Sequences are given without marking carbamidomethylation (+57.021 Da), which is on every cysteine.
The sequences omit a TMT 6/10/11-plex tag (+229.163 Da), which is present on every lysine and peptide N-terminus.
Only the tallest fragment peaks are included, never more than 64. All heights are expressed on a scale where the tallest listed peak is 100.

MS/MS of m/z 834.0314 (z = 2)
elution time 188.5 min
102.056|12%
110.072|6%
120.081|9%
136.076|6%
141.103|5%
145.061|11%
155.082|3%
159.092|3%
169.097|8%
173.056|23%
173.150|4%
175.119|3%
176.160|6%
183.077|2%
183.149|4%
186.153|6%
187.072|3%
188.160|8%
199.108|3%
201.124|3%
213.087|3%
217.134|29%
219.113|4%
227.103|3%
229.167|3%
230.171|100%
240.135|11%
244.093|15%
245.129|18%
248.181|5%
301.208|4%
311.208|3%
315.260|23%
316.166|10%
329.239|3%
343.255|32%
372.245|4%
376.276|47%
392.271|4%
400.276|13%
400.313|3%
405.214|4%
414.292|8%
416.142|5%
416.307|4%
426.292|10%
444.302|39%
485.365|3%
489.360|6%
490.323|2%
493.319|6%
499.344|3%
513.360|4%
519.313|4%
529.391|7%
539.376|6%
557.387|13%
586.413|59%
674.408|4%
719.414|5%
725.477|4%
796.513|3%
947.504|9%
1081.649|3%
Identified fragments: 376.276 y1, 489.360 y2, 586.413 y3, 343.255 b1, 444.302 b2, 557.387 b3, 725.477 b5, 796.513 b6, 1081.649 b9, 426.292 b2-H2O, 539.376 b3-H2O, 315.260 a1, 416.307 a2, 529.391 a3, 240.135 PAA internal, 230.171 cleaved tag
Ranked matches:
  ITLPAAVADPIK, firm, 99%
PTMs: only the fixed ones; Share of listed intensity explained: 54%; Backbone bonds with an ion: 8 of 11; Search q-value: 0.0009

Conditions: Species sampled: Emiliania huxleyi. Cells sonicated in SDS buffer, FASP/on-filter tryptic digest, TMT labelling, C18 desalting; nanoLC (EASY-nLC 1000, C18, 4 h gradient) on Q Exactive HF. Proteolysis: trypsin. Instrument = Q Exactive HF; fragmentation = HCD.